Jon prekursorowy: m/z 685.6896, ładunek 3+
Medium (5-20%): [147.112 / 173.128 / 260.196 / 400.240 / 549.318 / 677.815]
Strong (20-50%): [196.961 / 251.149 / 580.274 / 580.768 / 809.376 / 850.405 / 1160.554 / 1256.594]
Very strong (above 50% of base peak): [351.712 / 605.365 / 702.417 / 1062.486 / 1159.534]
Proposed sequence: KVTYIPPPPPDGEDNIFR, probability 90%
Modifications: none; Mass error: -0.2 ppm; Explained intensity: 72%; Cleavages seen: 7 of 17; Observed mass: 2054.047 Da
Interpreted peaks: 351.712 -> b6^2, 400.240 -> b7^2, 549.318 -> y4, 580.274 -> y10^2, 605.365 -> b5, 702.417 -> b6, 850.405 -> y7, 1062.486 -> y9, 1159.534 -> y10, 1256.594 -> y11

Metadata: The sample analysed here came from Xenopus laevis. Digestion was done with trypsin. The spectra were recorded on Q Exactive Plus.